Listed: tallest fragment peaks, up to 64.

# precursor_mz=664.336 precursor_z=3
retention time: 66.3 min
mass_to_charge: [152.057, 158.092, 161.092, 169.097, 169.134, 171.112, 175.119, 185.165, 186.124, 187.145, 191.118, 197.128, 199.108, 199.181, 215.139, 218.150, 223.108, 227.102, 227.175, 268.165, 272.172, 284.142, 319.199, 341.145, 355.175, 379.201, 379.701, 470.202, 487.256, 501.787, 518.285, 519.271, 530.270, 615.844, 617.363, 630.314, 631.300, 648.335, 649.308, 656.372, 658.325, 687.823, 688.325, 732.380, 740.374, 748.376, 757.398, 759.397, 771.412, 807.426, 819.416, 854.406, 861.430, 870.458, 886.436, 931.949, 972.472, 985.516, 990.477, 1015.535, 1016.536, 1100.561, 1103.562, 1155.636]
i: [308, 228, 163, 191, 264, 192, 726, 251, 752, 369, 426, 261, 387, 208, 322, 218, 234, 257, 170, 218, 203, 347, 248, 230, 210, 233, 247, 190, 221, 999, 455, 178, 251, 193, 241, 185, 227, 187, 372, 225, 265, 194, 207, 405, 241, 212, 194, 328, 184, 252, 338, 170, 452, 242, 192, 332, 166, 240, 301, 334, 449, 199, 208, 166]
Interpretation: KGVSDGSKELEEDVAQTAK
Chance of being right: 99%
Could also be: -
Chemical formula: C82H139N23O34; Calculated mass: 1989.9855 Da; Share of listed intensity explained: 32%; Bonds covered: 13 of 18; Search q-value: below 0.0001; Neutral mass: 1989.986 Da
Labelled peaks: b2-NH3 at 169.097; b2 at 186.124; y2 at 218.150; b3-NH3 at 268.165; y3 at 319.199; b5 at 487.256; y5 at 518.285; y6 at 617.363; b12^2+ at 630.314; b7 at 631.300; p-H2O^3+ at 658.325; b13^2+ at 687.823; b13^2+ isotope at 688.325; y7 at 732.380; b8 at 759.397; y8 at 861.430; y18^2+ at 931.949; y9-H2O at 972.472; y9 at 990.477; y10 at 1103.562

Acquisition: Species listed for the study: Alteromonas macleodii and Ruegeria pomeroyi DSS-3. The sample: strain: DSS-3; material: cells; medium: glucose + acetate. Enzyme: trypsin. Instrument = Orbitrap Fusion.